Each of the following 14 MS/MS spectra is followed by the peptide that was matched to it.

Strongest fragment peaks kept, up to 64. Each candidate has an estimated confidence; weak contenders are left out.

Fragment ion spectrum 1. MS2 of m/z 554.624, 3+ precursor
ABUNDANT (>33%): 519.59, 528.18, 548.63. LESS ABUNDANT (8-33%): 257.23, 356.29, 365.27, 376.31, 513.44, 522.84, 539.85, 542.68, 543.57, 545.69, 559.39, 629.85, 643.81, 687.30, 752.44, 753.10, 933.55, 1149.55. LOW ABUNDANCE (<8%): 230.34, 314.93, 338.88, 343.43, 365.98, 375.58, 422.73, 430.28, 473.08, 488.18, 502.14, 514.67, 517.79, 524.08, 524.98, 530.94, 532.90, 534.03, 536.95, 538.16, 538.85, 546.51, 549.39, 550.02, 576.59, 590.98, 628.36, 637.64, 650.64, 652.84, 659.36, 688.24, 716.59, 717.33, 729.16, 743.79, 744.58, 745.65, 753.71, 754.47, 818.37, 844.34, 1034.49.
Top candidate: (tmt)-SIEQMDTDHK(tmt), confident, 99%
Fragment assignments:
y1: 376.31
y2: 513.44
y2^2: 257.23
y3: 628.36
y4^2: 365.27
y5: 844.34
y5^2: 422.73
b2: 430.28
b3: 559.39
b4: 687.30
b5: 818.37
b6: 933.55
b7: 1034.49
b7^2: 517.79
b8: 1149.55
b9^2: 643.81
parent-18^3: 548.63
b4 isotope: 688.24

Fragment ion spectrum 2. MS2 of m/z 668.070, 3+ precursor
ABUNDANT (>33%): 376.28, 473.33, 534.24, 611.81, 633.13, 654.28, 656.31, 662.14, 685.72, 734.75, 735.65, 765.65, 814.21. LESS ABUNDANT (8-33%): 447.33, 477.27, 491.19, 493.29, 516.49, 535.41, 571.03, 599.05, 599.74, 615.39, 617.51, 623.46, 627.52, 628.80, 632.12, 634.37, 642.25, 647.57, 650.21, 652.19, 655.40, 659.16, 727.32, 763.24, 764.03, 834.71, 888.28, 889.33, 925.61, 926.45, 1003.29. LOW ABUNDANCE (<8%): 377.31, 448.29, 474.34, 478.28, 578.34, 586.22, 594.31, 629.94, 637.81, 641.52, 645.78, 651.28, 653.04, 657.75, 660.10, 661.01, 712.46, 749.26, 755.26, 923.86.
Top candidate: (tmt)-SQTSGISLPGVLVGTK(tmt), fairly confident, 90%
Fragment assignments:
y1: 376.28
y2: 477.27
y3: 534.24
b8: 1003.29
b11^2: 628.80
b13^2: 734.75
b14^2: 763.24
b15^2: 814.21
b8-18^2: 493.29
y4-18 or b4-18: 615.39
y4 or b4: 633.13
y12^2 or b12^2: 685.72
parent-18^3: 662.14
y1 isotope: 377.31
y2 isotope: 478.28
y3 isotope: 535.41

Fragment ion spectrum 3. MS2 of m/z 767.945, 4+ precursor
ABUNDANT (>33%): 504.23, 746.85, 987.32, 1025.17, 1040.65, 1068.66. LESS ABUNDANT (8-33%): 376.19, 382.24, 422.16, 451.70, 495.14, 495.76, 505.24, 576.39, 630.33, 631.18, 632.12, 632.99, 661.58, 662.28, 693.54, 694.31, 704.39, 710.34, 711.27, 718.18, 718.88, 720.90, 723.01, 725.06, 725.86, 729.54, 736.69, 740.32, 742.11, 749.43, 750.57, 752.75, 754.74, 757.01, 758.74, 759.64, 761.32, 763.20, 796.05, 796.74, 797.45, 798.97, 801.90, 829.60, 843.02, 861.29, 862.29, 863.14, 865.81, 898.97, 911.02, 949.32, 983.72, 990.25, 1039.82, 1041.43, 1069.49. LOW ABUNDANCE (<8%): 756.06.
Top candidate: (tmt)-C(cam)LQVLFPPAQIAQTLGISPTQLSK(tmt), fairly confident, 90%
Fragment assignments:
y1: 376.19
y3: 576.39
y4: 704.39

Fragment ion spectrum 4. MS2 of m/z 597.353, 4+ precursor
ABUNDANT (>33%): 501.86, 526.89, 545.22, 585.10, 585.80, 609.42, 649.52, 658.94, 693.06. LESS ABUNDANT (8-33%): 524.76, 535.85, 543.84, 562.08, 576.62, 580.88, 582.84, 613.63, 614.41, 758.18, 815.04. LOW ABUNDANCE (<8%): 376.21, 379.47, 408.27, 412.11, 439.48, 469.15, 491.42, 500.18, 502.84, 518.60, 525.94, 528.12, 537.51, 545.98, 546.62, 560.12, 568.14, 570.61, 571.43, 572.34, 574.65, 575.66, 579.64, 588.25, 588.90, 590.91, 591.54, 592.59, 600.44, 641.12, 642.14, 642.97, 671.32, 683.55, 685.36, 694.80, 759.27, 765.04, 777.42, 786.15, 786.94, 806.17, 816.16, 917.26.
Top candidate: (tmt)-GVSSVVGPSAVGASPGDK(tmt)K(tmt), confident, 99%
Fragment assignments:
y6^2: 545.22
y7^2: 580.88
y12^2: 786.15
b6: 758.18
b10^2: 535.85
b11^2: 585.10
b12^2: 613.63
b13^2: 649.52
b14^2: 693.06
y15^3 or y8^2: 609.42
b5 or y9^2: 658.94
b7 or y13^2: 815.04
b6 isotope: 759.27

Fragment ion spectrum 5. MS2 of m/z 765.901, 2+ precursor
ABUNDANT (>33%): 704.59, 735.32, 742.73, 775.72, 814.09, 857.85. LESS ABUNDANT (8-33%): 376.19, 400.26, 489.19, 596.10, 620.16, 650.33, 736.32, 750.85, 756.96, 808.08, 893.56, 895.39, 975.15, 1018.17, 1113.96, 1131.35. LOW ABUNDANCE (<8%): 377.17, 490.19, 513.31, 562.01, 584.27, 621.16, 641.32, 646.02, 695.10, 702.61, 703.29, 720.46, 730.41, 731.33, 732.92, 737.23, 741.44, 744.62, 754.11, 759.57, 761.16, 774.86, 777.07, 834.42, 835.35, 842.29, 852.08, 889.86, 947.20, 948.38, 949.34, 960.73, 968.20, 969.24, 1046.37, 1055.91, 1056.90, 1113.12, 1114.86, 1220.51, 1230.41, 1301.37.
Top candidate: (tmt)-AVLASC(cam)SQYFR, fairly confident, 90%
Fragment assignments:
y7: 947.20
y8: 1018.17
y9: 1131.35
y10: 1230.41
b2: 400.26
b3: 513.31
b4: 584.27
b8: 1046.37
y4-17: 596.10
y6-18: 842.29
parent-18^2: 756.96

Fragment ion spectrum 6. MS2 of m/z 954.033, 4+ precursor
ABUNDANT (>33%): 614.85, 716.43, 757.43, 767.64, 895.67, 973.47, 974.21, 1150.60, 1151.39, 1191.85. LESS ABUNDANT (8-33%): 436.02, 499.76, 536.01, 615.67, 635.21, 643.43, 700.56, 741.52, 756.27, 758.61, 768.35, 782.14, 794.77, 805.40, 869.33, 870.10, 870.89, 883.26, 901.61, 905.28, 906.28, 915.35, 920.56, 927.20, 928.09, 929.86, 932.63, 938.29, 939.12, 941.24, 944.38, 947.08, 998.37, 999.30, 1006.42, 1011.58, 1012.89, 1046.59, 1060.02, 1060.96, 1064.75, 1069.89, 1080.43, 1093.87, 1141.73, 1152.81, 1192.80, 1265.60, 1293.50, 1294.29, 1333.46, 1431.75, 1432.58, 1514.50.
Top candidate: (tmt)-TQAILLEMVGDLPDADIK(tmt)PPENVLFVC(cam)K(tmt), fairly confident, 90%
Fragment assignments:
y3: 635.21
y10: 1431.75
y10^2: 716.43
y16^2: 1150.60
y16^3: 767.64
y19^2: 1293.50
b5: 756.27
b6: 869.33
b7: 998.37
b9^2: 614.85
b12^2: 757.43
b17^2: 1012.89
b18^2: 1191.85
b4 or b10^2: 643.43
y5 or y20^3: 895.67
b7 isotope: 999.30

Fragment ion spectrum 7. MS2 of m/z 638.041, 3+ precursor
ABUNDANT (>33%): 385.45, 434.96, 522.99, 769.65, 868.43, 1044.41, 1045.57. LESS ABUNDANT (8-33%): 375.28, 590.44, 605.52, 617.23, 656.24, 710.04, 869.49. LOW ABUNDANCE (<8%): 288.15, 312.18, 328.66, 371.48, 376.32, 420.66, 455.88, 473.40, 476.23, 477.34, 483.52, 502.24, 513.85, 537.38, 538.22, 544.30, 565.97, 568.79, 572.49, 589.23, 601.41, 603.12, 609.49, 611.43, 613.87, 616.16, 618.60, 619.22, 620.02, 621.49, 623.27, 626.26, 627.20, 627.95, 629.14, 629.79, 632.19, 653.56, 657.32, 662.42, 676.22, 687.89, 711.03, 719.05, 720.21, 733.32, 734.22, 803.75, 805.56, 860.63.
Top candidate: (tmt)-NLAQLVPDVGSITSLR, confident, 99%
Fragment assignments:
y2: 288.15
y3: 375.28
y4: 476.23
y5: 589.23
y6: 676.22
y7: 733.32
y10: 1044.41
y10^2: 522.99
b4: 656.24
b5^2: 385.45
b6: 868.43
b6^2: 434.96
b9^2: 590.44
b13^2: 769.65
b12-18^2: 710.04
b4 isotope: 657.32

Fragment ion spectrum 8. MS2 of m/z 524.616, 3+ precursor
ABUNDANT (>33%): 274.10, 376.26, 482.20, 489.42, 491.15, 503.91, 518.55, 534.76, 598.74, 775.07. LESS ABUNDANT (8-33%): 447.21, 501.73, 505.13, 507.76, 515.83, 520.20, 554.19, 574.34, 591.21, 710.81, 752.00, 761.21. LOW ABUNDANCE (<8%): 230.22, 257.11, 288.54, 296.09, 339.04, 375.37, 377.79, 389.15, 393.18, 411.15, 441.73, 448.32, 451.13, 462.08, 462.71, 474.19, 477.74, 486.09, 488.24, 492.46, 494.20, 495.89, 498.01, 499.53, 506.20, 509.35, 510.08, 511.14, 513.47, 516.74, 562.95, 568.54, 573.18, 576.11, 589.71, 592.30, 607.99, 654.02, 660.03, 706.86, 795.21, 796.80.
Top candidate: (tmt)-SDFSESVSGAK(tmt), confident, 98%
Fragment assignments:
y1: 376.26
y2: 447.21
y4: 591.21
b5: 795.21
b7^2: 491.15
b8^2: 534.76
b10^2: 598.74
y4-17: 574.34
b7-18^2: 482.20
b9-18^2: 554.19
parent-18^3: 518.55
y2 isotope: 448.32
y4 isotope: 592.30

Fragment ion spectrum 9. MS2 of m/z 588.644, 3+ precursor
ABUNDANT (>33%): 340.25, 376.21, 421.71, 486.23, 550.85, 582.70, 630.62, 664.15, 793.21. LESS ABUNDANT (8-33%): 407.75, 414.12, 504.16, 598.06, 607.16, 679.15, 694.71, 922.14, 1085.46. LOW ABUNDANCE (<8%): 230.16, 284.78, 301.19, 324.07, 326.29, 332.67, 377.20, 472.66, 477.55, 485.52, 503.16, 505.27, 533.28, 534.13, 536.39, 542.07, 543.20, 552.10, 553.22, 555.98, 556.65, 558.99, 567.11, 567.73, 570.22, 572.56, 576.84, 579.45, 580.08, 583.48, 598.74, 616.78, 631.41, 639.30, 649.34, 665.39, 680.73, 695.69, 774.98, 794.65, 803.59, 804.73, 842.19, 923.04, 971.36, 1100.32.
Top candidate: (tmt)-ALHQYEEC(cam)QK(tmt), confident, 99%
Fragment assignments:
y1: 376.21
y2: 504.16
y3: 664.15
y4: 793.21
y5: 922.14
y6: 1085.46
y6^2: 543.20
y7^2: 607.16
b1: 301.19
b2: 414.12
b4: 679.15
b4^2: 340.25
b5: 842.19
b5^2: 421.71
b6: 971.36
b7: 1100.32
b7^2: 550.85
b8^2: 630.62
b9^2: 694.71
y7-18^2: 598.06
b6^2 or y2-18: 486.23
parent-18^3: 582.70
y1 isotope: 377.20
y2 isotope: 505.27
y5 isotope: 923.04

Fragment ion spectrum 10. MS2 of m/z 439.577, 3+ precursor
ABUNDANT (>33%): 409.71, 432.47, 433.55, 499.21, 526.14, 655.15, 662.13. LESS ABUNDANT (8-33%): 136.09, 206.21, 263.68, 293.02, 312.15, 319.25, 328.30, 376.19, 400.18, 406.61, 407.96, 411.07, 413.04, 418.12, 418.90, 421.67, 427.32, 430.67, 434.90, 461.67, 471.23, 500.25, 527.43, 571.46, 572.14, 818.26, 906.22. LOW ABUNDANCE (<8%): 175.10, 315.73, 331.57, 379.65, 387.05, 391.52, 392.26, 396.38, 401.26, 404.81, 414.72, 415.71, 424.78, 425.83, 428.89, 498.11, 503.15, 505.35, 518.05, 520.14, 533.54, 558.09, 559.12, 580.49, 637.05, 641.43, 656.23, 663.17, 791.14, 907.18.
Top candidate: (tmt)-GLVYEDVHR, confident, 99%
Fragment assignments:
y1: 175.10
y2: 312.15
y3: 411.07
y3^2: 206.21
y4: 526.14
y4^2: 263.68
y5: 655.15
y5^2: 328.30
y6: 818.26
y6^2: 409.71
b2: 400.18
b3: 499.21
b4: 662.13
b4^2: 331.57
b6: 906.22
b7^2: 503.15
b8^2: 572.14
y5-18^2: 319.25
b5-18^2: 387.05
a3: 471.23
b2 isotope: 401.26
b3 isotope: 500.25
y5 isotope: 656.23
b4 isotope: 663.17
b6 isotope: 907.18

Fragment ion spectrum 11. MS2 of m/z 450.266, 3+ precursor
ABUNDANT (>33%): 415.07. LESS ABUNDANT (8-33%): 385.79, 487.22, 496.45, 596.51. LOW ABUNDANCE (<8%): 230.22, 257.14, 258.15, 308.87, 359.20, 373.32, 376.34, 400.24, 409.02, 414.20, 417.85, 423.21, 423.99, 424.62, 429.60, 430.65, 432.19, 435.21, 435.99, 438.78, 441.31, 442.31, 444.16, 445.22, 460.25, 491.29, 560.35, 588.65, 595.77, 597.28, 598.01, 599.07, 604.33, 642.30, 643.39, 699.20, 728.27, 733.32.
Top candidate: (tmt)-TERELDK(tmt), confident, 99%
Fragment assignments:
y1: 376.34
y2: 491.29
y3: 604.33
y5^2: 445.22
b3^2: 308.87
b4^2: 373.32
b6^2: 487.22

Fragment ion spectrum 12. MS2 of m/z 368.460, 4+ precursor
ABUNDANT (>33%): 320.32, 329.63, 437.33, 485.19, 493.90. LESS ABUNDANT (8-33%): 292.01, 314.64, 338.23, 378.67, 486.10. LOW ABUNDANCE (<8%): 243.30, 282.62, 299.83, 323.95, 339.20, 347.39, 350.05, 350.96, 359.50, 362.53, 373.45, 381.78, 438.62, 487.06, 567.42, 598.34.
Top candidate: (tmt)-HHLQQLFYR, confident, 99%
Fragment assignments:
y2: 338.23
y3: 485.19
y4: 598.34
y4^2: 299.83
b4^2: 373.45
b5^2: 437.33
b5^3: 292.01
b6^2: 493.90
b6^3: 329.63
b7^3: 378.67
y3 isotope: 486.10

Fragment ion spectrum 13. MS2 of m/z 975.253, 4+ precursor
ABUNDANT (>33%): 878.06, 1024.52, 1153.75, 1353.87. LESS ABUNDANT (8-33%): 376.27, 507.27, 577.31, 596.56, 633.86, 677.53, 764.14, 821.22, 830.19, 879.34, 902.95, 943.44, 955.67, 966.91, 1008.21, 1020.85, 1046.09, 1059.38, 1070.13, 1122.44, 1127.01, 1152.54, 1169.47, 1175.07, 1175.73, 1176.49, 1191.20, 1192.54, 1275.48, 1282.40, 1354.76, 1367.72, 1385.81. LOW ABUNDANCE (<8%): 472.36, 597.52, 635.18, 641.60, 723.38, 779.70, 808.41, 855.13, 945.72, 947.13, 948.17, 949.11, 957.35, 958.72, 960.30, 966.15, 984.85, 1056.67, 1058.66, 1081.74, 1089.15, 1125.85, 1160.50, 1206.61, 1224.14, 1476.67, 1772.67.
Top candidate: (tmt)-INSC(cam)FSANTVEQIIENLRQDGSPFAIEQMK(tmt), fairly confident, 90%
Fragment assignments:
y1: 376.27
y2: 507.27
y3: 635.18
y4: 764.14
y8: 1192.54
b18^2: 1160.50
b22^2: 1353.87
b9-18: 1206.61

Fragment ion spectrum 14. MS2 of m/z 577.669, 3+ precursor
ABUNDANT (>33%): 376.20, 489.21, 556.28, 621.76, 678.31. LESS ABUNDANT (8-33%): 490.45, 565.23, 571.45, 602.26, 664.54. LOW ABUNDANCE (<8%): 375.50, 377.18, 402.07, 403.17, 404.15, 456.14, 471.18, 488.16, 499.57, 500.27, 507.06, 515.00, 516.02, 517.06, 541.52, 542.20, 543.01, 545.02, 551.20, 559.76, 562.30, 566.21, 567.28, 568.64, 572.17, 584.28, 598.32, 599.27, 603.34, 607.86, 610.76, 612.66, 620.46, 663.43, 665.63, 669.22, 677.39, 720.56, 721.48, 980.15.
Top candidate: (tmt)-GYGGYIASMILK(tmt), fairly confident, 90%
Fragment assignments:
y1: 376.20
y2: 489.21
y3: 602.26
b7^2: 456.14
b8^2: 499.57
b9^2: 565.23
b10^2: 621.76
b11^2: 678.31
b9-18^2: 556.28
parent-18^3: 571.45
y1 isotope: 377.18
y3 isotope: 603.34

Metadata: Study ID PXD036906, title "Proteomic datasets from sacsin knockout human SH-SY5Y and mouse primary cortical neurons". Organism(s): Mus musculus. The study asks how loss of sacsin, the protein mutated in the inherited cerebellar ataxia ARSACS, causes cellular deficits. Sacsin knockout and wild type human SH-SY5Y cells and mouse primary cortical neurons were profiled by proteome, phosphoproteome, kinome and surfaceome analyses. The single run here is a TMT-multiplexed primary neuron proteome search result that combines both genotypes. Digestion of the proteins employed trypsin. Method used for fragmentation: CID. Expect fragment mass errors of up to 0.5 m/z.